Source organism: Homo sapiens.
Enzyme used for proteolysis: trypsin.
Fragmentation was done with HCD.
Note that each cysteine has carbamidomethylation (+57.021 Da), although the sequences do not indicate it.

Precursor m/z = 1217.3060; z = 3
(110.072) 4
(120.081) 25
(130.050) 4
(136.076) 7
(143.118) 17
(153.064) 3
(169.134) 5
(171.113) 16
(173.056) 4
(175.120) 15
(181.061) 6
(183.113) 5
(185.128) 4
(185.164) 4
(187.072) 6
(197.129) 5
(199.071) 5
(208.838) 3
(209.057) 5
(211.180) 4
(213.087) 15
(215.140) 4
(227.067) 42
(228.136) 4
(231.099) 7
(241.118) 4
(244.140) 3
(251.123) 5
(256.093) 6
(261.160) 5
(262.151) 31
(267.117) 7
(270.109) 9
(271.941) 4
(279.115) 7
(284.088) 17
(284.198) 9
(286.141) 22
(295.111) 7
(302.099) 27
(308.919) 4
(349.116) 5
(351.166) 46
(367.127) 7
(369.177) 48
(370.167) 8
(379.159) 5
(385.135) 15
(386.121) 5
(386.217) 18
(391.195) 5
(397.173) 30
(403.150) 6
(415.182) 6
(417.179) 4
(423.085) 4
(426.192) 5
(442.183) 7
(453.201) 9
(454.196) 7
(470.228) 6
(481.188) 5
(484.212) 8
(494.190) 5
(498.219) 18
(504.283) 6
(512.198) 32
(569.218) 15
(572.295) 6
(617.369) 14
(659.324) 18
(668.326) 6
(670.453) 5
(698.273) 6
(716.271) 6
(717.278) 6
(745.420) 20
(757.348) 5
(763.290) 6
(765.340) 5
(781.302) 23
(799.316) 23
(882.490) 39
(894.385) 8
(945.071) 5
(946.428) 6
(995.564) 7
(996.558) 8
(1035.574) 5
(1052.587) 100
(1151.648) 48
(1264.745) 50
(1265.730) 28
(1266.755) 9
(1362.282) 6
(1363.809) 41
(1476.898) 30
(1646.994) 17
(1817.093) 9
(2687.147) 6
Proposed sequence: EDGLDGETIFMYMFLAGLGLLVIVGLHQLLESR 0.99
Mods: none
Mass error: +0.7 ppm
Intensity explained: 65%
From protein: Translocon-associated protein subunit alpha (SSR1, P43307)
Position in protein: 200-232
Protein's organism: Homo sapiens
Residues the ladder does not order: E1-G3, D5-E7, T8-A16, G17-L18, G19-L20
Assignments:
ion	m/z
y1	175.120
y2	262.151
y3	391.195
y4	504.283
y5	617.369
y6	745.420
y7	882.490
y8	995.564
y9	1052.587
y10	1151.648
y11	1264.745
y12	1363.809
y13	1476.898
y15	1646.994
y17	1817.093
b3	302.099
b4	415.182
b7	716.271
y2-H2O	244.140
y9-NH3	1035.574
b2-H2O	227.067
b3-H2O	284.088
b4-H2O	397.173
b5-H2O	512.198
b6-H2O	569.218
b7-H2O	698.273
b8-H2O	799.316
GL-CO internal	143.118
GL internal	171.113
DG internal	173.056
LA internal	185.128
GE internal	187.072
TI-H2O internal	197.129
ET-H2O internal	213.087
TI internal	215.140
GLG internal	228.136
ET internal	231.099
FM-CO internal	251.123
IF internal	261.160
MY-CO internal	267.117
FM internal	279.115
LGL internal	284.198
DGL internal	286.141
MY internal	295.111
DGET internal	403.150
FMY internal	442.183
immonium H	110.072
immonium F	120.081
immonium Y	136.076